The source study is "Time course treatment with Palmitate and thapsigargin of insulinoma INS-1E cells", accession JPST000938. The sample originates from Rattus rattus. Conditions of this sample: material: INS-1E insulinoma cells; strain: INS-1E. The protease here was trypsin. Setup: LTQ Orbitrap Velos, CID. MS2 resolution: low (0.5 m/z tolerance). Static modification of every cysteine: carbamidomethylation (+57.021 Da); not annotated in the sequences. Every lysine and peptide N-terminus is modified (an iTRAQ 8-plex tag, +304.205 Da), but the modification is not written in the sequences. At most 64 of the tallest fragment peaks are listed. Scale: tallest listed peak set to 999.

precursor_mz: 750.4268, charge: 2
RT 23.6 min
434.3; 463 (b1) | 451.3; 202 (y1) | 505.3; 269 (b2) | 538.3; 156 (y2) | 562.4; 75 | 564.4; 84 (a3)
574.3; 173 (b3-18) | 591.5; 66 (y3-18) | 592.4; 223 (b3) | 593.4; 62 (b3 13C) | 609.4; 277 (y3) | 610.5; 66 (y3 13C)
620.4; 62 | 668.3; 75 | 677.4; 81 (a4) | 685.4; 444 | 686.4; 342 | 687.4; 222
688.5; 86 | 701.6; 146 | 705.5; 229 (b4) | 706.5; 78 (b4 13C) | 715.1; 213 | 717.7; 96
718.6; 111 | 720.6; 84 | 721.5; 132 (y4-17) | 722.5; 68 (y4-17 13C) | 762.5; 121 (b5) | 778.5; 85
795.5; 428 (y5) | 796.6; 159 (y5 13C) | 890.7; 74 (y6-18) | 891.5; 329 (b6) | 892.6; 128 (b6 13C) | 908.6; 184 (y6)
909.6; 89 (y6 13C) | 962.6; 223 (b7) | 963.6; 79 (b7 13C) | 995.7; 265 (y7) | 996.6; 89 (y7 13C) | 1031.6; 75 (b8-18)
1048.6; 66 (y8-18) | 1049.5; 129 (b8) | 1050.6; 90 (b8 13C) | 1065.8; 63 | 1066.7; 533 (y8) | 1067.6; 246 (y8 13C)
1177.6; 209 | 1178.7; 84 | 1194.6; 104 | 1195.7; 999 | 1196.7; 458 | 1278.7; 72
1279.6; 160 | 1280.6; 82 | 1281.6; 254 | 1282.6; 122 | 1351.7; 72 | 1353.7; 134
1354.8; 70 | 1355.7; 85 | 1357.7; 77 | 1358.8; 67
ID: EASLGEASK
Reliability: 99%
Close rivals: none close
Elemental formula: C50[13C]14H110N16[15N]2O22; Observed mass: 1498.839 Da; Order taken from the database: none